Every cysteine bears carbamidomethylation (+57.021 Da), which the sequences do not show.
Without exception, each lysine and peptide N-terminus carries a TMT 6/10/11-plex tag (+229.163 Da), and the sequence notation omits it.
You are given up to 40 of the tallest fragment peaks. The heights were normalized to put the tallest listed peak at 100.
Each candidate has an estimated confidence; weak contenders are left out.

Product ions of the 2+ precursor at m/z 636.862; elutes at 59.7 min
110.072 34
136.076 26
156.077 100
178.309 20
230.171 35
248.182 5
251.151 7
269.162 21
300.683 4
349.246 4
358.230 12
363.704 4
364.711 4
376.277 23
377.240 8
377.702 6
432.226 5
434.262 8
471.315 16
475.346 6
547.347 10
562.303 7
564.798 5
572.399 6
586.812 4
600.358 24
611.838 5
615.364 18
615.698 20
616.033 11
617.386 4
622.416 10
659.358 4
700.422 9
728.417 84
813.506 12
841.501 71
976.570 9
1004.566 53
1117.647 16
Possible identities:
1. QIEQIYLH 99%
PTMs: only the fixed ones; Calculated monoisotopic mass: 1271.7077 Da; Observed mass: 1271.709 Da; Termini: one end was not made by the enzyme
Annotated peaks:
110.072 34 immonium H
136.076 26 immonium Y
156.077 100 y1
178.309 20 unknown
230.171 35 tag ion
248.182 5 unknown
251.151 7 y2-H2O
269.162 21 y2
300.683 4 unknown
349.246 4 unknown
358.230 12 b1
363.704 4 unknown
364.711 4 unknown
376.277 23 unknown
377.240 8 unknown
377.702 6 unknown
432.226 5 y3
434.262 8 unknown
471.315 16 b2
475.346 6 unknown
547.347 10 unknown
562.303 7 unknown
564.798 5 unknown
572.399 6 unknown
586.812 4 unknown
600.358 24 b3
611.838 5 unknown
615.364 18 unknown
615.698 20 unknown
616.033 11 unknown
617.386 4 unknown
622.416 10 unknown
659.358 4 unknown
700.422 9 a4
728.417 84 b4
813.506 12 a5
841.501 71 b5
976.570 9 a6
1004.566 53 b6
1117.647 16 b7

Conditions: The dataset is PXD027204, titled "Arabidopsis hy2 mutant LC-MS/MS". Sample from Arabidopsis thaliana. Seedlings lysed in urea/SDS buffer, FASP digestion, TMT6 labelling, offline pre-fractionation on Ultimate 3000, nano-LC-MS/MS on Orbitrap Fusion Lumos with EASY-nLC; Proteome Discoverer 2.1 and Scaffold Q+. Sample conditions: strain: Col-4; material: seedlings; genotype: wild type; medium: half-strength Murashige and Skoog, 1% sucrose, agar; fraction: 5. enzyme=trypsin. MS instrument: Orbitrap Fusion Lumos | fragmentation: HCD.